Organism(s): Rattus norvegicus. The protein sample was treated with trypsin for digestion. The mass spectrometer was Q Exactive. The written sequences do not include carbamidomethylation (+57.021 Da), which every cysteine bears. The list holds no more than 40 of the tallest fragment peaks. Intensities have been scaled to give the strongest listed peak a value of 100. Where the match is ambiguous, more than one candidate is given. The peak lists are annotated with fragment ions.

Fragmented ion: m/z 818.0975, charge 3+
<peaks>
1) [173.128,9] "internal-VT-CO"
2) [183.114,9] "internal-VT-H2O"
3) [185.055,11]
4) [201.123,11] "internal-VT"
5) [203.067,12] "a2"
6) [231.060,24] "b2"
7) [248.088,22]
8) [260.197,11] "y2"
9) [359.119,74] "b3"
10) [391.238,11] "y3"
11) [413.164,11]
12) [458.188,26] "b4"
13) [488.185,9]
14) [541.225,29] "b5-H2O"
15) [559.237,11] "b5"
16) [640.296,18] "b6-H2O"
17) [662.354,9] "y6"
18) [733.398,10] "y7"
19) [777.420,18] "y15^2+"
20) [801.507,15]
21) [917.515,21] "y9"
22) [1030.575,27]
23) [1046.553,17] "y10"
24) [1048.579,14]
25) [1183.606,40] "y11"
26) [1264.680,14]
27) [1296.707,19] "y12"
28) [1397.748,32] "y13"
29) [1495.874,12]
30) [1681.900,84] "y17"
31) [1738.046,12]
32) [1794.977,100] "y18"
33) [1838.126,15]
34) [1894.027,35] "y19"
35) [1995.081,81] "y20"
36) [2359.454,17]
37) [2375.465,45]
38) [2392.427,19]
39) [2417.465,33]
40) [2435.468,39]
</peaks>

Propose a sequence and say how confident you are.
1. DDQVTVIGAGVTLHEALAAAEMLK | near certain, 99%

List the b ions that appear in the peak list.
b2, b3, b4 and b5.

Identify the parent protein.
Transketolase (Tkt, P50137), residues 500 to 523.

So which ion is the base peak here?
The ion at m/z 1794.977 is y18, corresponding to the last 18 residues (IGAGVTLHEALAAAEMLK), charge 1+.

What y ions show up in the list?
y2, y3, y6, y7, y9, y10, y11, y12, y13, y15, y17, y18, y19 and y20.